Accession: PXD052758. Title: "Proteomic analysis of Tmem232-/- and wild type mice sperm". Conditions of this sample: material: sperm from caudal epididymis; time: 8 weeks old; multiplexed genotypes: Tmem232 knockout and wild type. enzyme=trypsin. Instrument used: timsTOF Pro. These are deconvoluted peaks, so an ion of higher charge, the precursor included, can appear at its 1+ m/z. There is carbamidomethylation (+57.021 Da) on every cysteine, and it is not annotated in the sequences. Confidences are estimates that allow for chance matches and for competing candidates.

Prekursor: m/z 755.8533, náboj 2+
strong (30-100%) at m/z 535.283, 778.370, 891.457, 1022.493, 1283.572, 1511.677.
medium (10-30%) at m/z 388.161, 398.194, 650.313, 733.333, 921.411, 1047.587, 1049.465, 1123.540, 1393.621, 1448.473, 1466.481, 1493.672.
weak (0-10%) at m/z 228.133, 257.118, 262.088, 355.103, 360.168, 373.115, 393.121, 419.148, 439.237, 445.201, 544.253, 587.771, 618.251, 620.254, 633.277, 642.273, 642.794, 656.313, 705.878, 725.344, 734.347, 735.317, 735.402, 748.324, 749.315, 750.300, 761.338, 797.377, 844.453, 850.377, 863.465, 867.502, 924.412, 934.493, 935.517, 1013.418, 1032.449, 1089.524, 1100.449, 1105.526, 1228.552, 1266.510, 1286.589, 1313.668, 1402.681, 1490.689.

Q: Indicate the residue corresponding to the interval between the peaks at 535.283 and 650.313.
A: The difference is 115.030, which corresponds to aspartate (D), residue mass 115.027.

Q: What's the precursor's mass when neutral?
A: Using (m/z − 1.00728) × 2, the mass is 1509.692 Da.

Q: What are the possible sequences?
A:
1. VQCTMLQDPSFGK [99%]

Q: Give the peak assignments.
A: {"228.133": "b2", "360.168": "a3", "388.161": "b3", "393.121": "int. CTM", "535.283": "y5", "620.254": "b5", "633.277": "y6-NH3", "650.313": "y6", "733.333": "b6", "761.338": "y7-NH3", "778.370": "y7", "891.457": "y8", "1022.493": "y9", "1105.526": "y10-H2O", "1123.540": "y10", "1283.572": "y11", "1393.621": "y12-H2O"}

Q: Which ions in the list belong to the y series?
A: y5, y6, y7, y8, y9, y10 and y11.